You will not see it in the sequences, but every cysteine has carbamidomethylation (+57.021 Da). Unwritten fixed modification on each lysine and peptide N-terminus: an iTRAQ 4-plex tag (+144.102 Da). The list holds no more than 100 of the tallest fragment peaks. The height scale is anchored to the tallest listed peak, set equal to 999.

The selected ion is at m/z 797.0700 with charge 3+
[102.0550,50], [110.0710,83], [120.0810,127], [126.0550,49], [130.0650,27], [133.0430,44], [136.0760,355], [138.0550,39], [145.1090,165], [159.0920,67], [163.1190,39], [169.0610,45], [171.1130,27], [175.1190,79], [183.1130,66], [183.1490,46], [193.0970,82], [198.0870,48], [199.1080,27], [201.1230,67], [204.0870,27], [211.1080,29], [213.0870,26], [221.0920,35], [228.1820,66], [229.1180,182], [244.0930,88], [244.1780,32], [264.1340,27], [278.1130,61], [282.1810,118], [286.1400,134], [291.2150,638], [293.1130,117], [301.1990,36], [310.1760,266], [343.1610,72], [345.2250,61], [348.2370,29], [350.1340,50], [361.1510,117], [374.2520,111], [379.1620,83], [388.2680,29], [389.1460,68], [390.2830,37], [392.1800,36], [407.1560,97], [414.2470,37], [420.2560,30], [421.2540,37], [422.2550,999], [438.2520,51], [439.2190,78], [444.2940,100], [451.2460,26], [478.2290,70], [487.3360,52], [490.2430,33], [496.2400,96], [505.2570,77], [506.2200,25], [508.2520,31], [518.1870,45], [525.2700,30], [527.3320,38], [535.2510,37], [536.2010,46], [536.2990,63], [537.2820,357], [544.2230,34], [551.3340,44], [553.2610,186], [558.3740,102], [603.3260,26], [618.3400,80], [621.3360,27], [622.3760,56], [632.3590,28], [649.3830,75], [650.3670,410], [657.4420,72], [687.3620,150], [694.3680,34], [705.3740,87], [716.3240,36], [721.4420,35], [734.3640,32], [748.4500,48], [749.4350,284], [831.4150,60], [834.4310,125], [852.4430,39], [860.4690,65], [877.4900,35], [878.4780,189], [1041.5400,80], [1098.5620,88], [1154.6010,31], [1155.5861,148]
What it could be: {"VTCISFPTTEDCIVAIM[Oxidation]K": "very high"}
Modified residues: oxidation on M17
Calculated mass: 2388.1983 Da
Precursor mass error: -4.2 ppm
Matched intensity: 24%
Bond coverage: 11 of 17
Protein match: Lactotransferrin (Ltf, P08071)
Location: 387-404
Precursor neutral mass: 2388.188 Da
Fragment assignments: 291.2150: y1, 438.2520: y2, 551.3340: y3, 622.3760: y4, 721.4420: y5, 244.1780: b1, 345.2250: b2, 505.2570: b3, 618.3400: b4, 705.3740: b5, 852.4430: b6, 374.2520: y2-CH4SO, 487.3360: y3-CH4SO, 558.3740: y4-CH4SO, 657.4420: y5-CH4SO, 687.3620: b5-H2O, 834.4310: b6-H2O, 102.0550: immonium E, 120.0810: immonium F, 133.0430: immonium C(cam), 145.1090: whole tag

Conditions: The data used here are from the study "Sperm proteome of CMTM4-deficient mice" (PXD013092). Sample: Mus musculus. Conditions of this sample: material: sperm; itraq mix: Cmtm4 knockout and wild type. Digestion protease: trypsin. Note that the instrument was Q Exactive.